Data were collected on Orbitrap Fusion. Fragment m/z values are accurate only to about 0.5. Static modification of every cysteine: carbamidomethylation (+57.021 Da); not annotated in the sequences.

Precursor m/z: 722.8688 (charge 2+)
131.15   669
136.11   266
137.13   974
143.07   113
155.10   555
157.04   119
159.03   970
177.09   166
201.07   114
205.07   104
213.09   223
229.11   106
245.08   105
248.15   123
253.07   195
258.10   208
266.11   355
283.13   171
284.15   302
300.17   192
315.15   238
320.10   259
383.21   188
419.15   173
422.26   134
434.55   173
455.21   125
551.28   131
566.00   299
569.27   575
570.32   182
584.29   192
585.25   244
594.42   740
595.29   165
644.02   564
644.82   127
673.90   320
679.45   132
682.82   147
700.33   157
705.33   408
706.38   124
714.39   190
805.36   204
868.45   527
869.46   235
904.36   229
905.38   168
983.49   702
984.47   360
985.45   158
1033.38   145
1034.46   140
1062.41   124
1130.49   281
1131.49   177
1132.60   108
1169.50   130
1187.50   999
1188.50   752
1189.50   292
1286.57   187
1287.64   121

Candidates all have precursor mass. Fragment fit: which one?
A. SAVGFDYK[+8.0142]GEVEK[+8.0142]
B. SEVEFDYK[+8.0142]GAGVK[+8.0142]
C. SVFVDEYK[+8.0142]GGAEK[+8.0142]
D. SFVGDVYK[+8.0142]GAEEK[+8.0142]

(A)

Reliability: 99%
Assigned peaks: y1 = 155.10 | y2 = 284.15 | y3 = 383.21 | y5 = 569.27 | y6 = 705.33 | y7 = 868.45 | y8 = 983.49 | y9 = 1130.49 | y9++ = 566.00 | y10 = 1187.50 | y10++ = 594.42 | y11 = 1286.57 | y11++ = 644.02 | y12++ = 679.45 | b2 = 159.03 | b3 = 258.10 | b4 = 315.15 | b10 = 1062.41 | y1-H2O = 137.13 | y2-H2O = 266.11 | y5-H2O = 551.28 | a2 = 131.15 | Imm-Y = 136.11 | y5 isotope = 570.32 | y6 isotope = 706.38 | y7 isotope = 869.46 | y8 isotope = 984.47 | y9 isotope = 1131.49 | y10 isotope = 1188.50 | y11 isotope = 1287.64